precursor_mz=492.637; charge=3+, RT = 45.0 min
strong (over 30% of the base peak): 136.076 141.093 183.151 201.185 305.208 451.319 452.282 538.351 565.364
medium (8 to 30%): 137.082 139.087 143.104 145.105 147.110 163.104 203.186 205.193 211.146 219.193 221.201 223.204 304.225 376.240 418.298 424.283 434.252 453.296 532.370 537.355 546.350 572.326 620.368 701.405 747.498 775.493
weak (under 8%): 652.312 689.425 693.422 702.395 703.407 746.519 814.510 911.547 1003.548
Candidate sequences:
1) (itraq8)-FIPLYSK(itraq8): 99%
Modified residues: an iTRAQ 8-plex tag on the N-terminus and an iTRAQ 8-plex tag on K7
Chemical formula: C58[13C]14H114N14[15N]2O16
Explained intensity: 46%
Cleavages seen: 6 of 6
Protein match: Ubiquitin carboxyl-terminal hydrolase 10 (USP10, Q14694)
Position in protein: 445-451
Organism: Homo sapiens
Order not shown by the fragments: none
Ion assignments: Y immonium 136.08, Y immonium M+1 137.08, a1 424.28, y1 451.32, b1 452.28, y2 538.35, b2 565.36, y3 701.41, b4 775.49, y4 814.51, y5 911.55

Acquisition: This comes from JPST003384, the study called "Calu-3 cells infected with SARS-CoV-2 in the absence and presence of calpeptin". The sample is from Homo sapiens. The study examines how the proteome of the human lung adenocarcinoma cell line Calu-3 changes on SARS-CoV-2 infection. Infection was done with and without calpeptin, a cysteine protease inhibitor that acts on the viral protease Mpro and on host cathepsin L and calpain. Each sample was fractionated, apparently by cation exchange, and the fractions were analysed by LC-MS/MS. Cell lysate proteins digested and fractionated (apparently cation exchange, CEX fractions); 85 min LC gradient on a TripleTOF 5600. The sample: strain: Calu-3; material: cells. Enzyme: trypsin. Acquisition instrument: TripleTOF 5600.